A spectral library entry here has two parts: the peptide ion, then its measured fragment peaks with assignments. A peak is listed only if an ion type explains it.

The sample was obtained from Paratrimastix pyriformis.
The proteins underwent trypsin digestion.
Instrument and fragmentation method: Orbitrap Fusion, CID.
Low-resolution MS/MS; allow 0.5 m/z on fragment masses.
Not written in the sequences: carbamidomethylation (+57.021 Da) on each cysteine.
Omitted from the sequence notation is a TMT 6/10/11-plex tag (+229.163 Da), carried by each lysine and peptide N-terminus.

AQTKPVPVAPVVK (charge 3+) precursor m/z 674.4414
<peaks>
(376.3, 0.15) y1
(377.3, 0.03) y1 13C
(444.5, 0.21) b4(2+)
(470.0, 0.03) y7(2+)
(475.3, 0.14) y2
(476.3, 0.05) y2 13C
(493.0, 0.05) b5(2+)
(542.5, 1.00) b6(2+)
(574.4, 0.03) y3
(591.0, 0.04) b7(2+)
(640.6, 0.57) b8(2+)
(653.5, 0.03) y4-18
(654.4, 0.01) y4-18 13C
(742.4, 0.14) y5
(743.5, 0.06) y5 13C
(746.8, 0.02) y10(2+)
(774.2, 0.06) b11(2+)
(823.7, 0.03) b12(2+)
(861.3, 0.04) y12(2+)
(887.5, 0.03) b4
(888.5, 0.02) b4 13C
(938.6, 0.24) y7
(939.7, 0.16) y7 13C
(1083.8, 0.04) b6
(1084.8, 0.03) b6 13C
(1134.8, 0.04) y9
</peaks>
Confidence in the match: very high